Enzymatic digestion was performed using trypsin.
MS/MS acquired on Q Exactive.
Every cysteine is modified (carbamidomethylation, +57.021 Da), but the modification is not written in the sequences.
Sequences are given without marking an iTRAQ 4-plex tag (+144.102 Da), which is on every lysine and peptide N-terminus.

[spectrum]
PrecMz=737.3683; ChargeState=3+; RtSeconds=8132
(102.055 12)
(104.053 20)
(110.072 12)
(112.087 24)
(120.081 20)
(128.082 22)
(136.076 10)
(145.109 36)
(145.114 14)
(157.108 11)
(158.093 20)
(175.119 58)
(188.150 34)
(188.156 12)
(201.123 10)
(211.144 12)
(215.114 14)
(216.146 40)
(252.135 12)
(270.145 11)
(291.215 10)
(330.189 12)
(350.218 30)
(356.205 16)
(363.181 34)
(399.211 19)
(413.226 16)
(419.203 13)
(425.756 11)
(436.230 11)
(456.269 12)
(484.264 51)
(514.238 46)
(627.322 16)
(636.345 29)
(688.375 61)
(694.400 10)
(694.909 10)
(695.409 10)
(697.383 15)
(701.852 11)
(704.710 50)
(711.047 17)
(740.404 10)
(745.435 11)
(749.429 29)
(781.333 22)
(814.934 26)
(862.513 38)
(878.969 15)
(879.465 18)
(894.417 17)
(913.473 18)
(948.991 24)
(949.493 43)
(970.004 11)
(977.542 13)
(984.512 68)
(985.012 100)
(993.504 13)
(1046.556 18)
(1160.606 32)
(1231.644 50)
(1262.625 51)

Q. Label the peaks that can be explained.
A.
* 102.055 = imm. E
* 104.053 = imm. M
* 112.087 = imm. R-NH3
* 145.109 = cleaved tag
* 157.108 = y1-H2O
* 158.093 = y1-NH3
* 175.119 = y1
* 188.150 = a1
* 215.114 = y2-NH3
* 216.146 = b1
* 252.135 = internal PAT-H2O
* 270.145 = internal PAT
* 356.205 = b3-H3PO4
* 363.181 = y3
* 413.226 = b4-H3PO4
* 425.756 = b8-H3PO4 2+
* 484.264 = b5-H3PO4
* 694.400 = b7-H3PO4
* 694.909 = b14-H3PO4 2+
* 695.409 = b14-H3PO4 2+ 13C
* 704.710 = precursor-H3PO4 3+
* 745.435 = b15-H3PO4 2+
* 781.333 = y7
* 814.934 = y15 2+
* 878.969 = y17 2+
* 879.465 = y17 2+ 13C
* 894.417 = y8
* 913.473 = y18-H3PO4 2+
* 948.991 = y19-H3PO4 2+
* 949.493 = y19-H3PO4 2+ 13C
* 1262.625 = y12

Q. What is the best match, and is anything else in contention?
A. AAS[Phospho]GAPLRPATVLGTMEMGR
P(correct): 0.99

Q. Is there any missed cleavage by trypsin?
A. Missed sites: 0.

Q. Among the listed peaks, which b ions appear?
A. b1.

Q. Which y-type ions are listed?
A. y1, y3, y7, y8, y12, y15 and y17.